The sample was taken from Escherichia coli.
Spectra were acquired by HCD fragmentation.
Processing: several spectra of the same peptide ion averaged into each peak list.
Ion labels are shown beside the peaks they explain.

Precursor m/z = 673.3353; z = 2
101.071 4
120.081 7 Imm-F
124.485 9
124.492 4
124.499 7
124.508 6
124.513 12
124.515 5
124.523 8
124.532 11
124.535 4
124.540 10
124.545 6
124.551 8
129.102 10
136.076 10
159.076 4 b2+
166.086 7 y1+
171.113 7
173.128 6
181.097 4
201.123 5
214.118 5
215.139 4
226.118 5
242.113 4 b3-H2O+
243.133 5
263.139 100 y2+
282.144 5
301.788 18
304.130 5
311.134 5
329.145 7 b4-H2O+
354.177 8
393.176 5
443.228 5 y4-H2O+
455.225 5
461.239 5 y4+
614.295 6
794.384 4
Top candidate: ASTSINVPDPTPF, probability 90%
Elemental formula: C60H92N14O21
Intensity explained: 39%
Protein's organism: Escherichia coli
Stretches of unproven order: A1-S2, T3-D9, P10-T11